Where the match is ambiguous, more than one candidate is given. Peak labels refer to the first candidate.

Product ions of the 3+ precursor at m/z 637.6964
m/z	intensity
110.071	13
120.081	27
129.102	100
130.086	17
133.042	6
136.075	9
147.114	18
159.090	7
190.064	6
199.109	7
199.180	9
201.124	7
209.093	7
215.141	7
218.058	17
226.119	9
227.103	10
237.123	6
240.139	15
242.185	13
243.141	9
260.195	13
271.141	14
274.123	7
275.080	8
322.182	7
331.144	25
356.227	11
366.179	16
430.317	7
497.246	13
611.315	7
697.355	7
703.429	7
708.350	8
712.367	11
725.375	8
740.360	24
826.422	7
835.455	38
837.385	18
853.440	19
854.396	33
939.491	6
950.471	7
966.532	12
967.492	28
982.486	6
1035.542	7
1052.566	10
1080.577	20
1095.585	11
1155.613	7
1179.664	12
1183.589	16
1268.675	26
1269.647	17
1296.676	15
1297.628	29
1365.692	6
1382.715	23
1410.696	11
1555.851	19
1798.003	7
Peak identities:
m/z 147.11: y1 +K
m/z 260.20: y2 +I
m/z 703.43: y6
m/z 1555.85: y13
m/z 835.46: y14^2+ +N
m/z 1798.00: y15 +K
m/z 242.19: b2 +IK
m/z 356.23: b3 +N
m/z 966.53: b8
m/z 1095.59: b9 +E
m/z 129.10: y1-H2O
m/z 130.09: y1-NH3
m/z 133.04: imm(C(cam))
Possible identities:
#1 IKNPERVEEIIC(cam)GLIK, probability 0.99
Theoretical neutral mass: 1910.0659 Da
Cleavages seen: 8 of 15

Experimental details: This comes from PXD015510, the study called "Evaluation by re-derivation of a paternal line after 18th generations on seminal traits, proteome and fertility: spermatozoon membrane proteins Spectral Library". The biological material was derived from Oryctolagus cuniculus cuniculus. Sample details: strain: paternal line R; material: spermatozoa. Enzyme: trypsin. Measurements were performed with TripleTOF 5600 as the instrument.